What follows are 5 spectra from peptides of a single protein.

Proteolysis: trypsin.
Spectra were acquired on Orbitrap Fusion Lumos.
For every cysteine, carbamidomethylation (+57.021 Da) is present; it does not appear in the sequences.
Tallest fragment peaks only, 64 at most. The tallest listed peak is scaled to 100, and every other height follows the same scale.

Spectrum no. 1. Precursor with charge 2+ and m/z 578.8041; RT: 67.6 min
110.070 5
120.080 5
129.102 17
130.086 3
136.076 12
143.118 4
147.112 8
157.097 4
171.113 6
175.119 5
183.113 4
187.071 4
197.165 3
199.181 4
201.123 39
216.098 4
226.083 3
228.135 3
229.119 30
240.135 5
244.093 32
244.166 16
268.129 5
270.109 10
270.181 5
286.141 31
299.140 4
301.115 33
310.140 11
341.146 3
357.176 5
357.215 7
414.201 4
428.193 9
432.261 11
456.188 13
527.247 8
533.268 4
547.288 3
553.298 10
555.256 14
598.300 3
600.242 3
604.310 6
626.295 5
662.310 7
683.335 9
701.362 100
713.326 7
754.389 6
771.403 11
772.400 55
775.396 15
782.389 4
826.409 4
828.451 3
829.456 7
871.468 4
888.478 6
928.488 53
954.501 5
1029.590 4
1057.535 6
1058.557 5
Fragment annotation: 147.112 = y(1), 432.261 = y(3), 547.288 = y(4), 604.310 = y(5), 701.362 = y(6), 772.400 = y(7), 871.468 = y(8), 928.488 = y(9), 1057.535 = y(10), 229.119 = b(2), 286.141 = b(3), 553.298 = b(6), 129.102 = y(1)-H2O, 130.086 = y(1)-NH3, 754.389 = y(7)-H2O, 268.129 = b(3)-H2O, 201.123 = a(2), 143.118 = internal-VA-CO, 157.097 = internal-GV, 171.113 = internal-VA, 187.071 = internal-EG, 228.135 = internal-GVA, 270.109 = internal-PGD, 341.146 = internal-APGD, 357.176 = internal-EGVA, 456.188 = internal-PGDW, 555.256 = internal-PGDWV
Possible sequences: {"VEGVAPGDWVK": "almost certain, 99%"}

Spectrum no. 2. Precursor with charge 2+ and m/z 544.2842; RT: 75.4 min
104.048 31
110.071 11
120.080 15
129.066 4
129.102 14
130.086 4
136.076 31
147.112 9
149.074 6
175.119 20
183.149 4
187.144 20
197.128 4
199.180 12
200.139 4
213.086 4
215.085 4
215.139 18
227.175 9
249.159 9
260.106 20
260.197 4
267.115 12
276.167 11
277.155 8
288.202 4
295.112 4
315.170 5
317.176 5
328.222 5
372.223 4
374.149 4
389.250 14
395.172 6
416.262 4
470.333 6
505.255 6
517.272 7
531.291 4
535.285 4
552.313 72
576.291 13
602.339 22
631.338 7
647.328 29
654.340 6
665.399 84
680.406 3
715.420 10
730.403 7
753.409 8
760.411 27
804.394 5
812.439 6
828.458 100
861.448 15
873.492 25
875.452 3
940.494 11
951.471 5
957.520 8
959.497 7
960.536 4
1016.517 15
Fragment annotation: 175.119 = y(1), 276.167 = y(2), 389.250 = y(3), 552.313 = y(4), 665.399 = y(5), 828.458 = y(6), 959.497 = y(7), 1016.517 = y(8), 129.066 = b(2), 260.106 = b(3), 372.223 = y(3)-NH3, 187.144 = internal-LT-CO, 197.128 = internal-LT-H2O, 215.139 = internal-LT, 249.159 = internal-YL-CO, 267.115 = internal-MY-CO, 277.155 = internal-YL, 295.112 = internal-MY, 136.076 = Imm-Y
Possible sequences: {"AGMYLYLTR": "almost certain, 99%"}

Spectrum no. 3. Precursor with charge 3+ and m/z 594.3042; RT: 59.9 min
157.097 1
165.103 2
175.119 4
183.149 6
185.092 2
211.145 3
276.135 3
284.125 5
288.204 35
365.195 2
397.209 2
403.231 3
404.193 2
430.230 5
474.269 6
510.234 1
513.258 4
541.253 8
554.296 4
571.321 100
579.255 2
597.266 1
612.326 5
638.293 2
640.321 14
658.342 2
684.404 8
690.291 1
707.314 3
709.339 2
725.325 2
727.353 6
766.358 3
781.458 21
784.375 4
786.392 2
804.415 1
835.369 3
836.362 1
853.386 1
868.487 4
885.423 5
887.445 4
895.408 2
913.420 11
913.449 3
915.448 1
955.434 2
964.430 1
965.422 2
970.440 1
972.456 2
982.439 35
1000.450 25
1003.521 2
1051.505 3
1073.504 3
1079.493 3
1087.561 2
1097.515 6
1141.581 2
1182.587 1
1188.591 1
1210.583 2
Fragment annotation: 175.119 = y(1), 288.204 = y(2), 403.231 = y(3), 474.269 = y(4), 571.321 = y(5), 684.404 = y(6), 781.458 = y(7), 868.487 = y(8), 1141.581 = y(11), 276.135 = b(2), 404.193 = b(3), 541.253 = b(4), 640.321 = b(5), 727.353 = b(6), 784.375 = b(7), 913.420 = b(8), 1000.450 = b(9), 1210.583 = b(11), 554.296 = y(5)-NH3, 709.339 = b(6)-H2O, 766.358 = b(7)-H2O, 895.408 = b(8)-H2O, 982.439 = b(9)-H2O, 1079.493 = b(10)-H2O, 513.258 = a(4), 612.326 = a(5), 885.423 = a(8), 972.456 = a(9), 1182.587 = a(11), 157.097 = internal-SP-CO, 183.149 = internal-PL-CO, 185.092 = internal-SP, 211.145 = internal-PL, 284.125 = internal-PAD, 365.195 = internal-QHV, 397.209 = internal-LPAD
Possible sequences: {"FQQHVSGESPLPADLR": "almost certain, 99%"}

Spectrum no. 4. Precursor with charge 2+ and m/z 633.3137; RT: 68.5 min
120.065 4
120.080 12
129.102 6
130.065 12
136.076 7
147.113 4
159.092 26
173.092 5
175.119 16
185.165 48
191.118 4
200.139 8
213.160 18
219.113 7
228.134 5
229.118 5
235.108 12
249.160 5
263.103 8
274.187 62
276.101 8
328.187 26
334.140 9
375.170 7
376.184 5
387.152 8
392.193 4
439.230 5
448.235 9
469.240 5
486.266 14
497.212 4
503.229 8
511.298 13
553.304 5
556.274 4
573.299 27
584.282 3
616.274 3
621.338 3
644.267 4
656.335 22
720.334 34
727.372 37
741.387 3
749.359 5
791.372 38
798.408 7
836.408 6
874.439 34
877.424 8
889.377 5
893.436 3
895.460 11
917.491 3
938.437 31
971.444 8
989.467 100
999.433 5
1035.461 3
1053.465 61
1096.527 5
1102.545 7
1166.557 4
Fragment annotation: 175.119 = y(1), 274.187 = y(2), 486.266 = y(4), 573.299 = y(5), 720.334 = y(6), 791.372 = y(7), 938.437 = y(8), 1053.465 = y(9), 1166.557 = y(10), 213.160 = b(2), 328.187 = b(3), 469.240 = y(4)-NH3, 556.274 = y(5)-NH3, 656.335 = y(6)-CH4SO, 727.372 = y(7)-CH4SO, 874.439 = y(8)-CH4SO, 989.467 = y(9)-CH4SO, 1035.461 = y(9)-H2O, 1102.545 = y(10)-CH4SO, 185.165 = a(2), 191.118 = internal-FA-CO, 219.113 = internal-FA, 229.118 = internal-LD, 235.108 = internal-DF-CO, 263.103 = internal-DF, 334.140 = internal-DFA, 376.184 = internal-LDF, 120.080 = Imm-F
Possible sequences: {"VLDFAM[+15.9949]SPDVR": "almost certain, 99%"}

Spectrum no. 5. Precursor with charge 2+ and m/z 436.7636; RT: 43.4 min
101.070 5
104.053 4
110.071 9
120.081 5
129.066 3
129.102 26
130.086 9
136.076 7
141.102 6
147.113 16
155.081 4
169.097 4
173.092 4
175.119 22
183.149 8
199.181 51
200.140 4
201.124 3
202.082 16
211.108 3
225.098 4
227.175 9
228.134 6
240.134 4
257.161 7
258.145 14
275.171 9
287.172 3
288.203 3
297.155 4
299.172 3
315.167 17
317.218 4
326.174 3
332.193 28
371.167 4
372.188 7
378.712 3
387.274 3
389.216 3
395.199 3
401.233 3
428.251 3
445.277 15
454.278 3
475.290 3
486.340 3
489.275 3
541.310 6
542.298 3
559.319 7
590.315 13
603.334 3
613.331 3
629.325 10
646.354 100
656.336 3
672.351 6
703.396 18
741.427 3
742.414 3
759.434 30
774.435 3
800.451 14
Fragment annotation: 147.113 = y(1), 275.171 = y(2), 332.193 = y(3), 445.277 = y(4), 559.319 = y(5), 646.354 = y(6), 759.434 = y(7), 227.175 = b(2), 428.251 = b(4), 129.102 = y(1)-H2O, 130.086 = y(1)-NH3, 257.161 = y(2)-H2O, 258.145 = y(2)-NH3, 315.167 = y(3)-NH3, 542.298 = y(5)-NH3, 629.325 = y(6)-NH3, 741.427 = y(7)-H2O, 742.414 = y(7)-NH3, 199.181 = a(2), 200.140 = internal-NI-CO, 201.124 = internal-LS, 202.082 = internal-SN, 228.134 = internal-NI, 299.172 = internal-IGQ, 372.188 = internal-SNIG, 101.070 = Imm-Q
Possible sequences: {"LLSNIGQK": "almost certain, 99%"}

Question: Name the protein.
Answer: Aminopeptidase (g.39303, A0A1B6FHQ9, Cuerna arida).

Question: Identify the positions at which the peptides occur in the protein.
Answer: AGMYLYLTR (508-516), VEGVAPGDWVK (621-631), LLSNIGQK (733-740), FQQHVSGESPLPADLR (780-795), VLDFAMSPDVR (846-856).

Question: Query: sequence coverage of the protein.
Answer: The peptides cover 55 of the 964 residues, i.e. 6%.